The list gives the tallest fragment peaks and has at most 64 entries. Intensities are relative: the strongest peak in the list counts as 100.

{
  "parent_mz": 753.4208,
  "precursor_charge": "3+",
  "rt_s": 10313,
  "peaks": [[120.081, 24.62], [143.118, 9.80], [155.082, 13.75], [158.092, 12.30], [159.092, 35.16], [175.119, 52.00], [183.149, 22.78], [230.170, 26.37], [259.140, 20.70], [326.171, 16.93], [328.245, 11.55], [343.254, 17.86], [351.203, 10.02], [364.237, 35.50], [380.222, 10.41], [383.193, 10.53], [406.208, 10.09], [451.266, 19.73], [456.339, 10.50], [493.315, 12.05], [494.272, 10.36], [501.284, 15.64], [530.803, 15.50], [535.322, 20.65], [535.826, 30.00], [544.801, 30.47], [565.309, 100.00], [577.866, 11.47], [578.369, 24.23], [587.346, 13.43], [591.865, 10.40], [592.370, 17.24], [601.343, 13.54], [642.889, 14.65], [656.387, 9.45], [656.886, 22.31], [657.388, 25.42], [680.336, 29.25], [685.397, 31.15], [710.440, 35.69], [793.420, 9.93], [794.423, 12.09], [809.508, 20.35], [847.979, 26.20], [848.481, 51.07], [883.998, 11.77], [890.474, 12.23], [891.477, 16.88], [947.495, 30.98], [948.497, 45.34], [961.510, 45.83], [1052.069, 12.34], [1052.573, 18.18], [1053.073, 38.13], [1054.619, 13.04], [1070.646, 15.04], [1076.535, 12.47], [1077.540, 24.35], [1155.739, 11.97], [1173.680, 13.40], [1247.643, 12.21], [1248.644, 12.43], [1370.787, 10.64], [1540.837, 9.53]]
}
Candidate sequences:
- (+229.16)-LIRDVWGIEGPIDAAFTR (firm)
Molecular formula: C101[13C]4H165N26[15N]O28
Theoretical neutral mass: 2257.2422 Da
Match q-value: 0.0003
Interpreted peaks: 120.08 imm(F) | 158.09 y1-NH3 | 159.09 imm(W) | 175.12 y1 | 230.17 cleaved tag | 259.14 y2-NH3 | 326.17 PID internal | 343.25 b1 | 364.24 b4²⁺ | 383.19 GPID internal | 406.21 y3-NH3 | 456.34 b2 | 494.27 y4 | 535.32 b7²⁺ | 565.31 y5 | 591.87 b8²⁺ | 656.39 b9²⁺ | 680.34 y6 | 710.44 b4-NH3 | 793.42 y7 | 809.51 b5-NH3 | 890.47 y8 | 947.50 y9 | 1076.54 y10

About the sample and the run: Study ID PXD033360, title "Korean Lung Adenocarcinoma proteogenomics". Sampled organism(s): Homo sapiens. Sample conditions: material: lung tissue; clinical group: never-smoker lung adenocarcinoma without EGFR or ALK alteration; extract: tryptic peptides, high-pH reversed-phase fraction, global proteome; fraction: 14. Protease: trypsin. The instrument was Q Exactive, and the fragmentation method was HCD.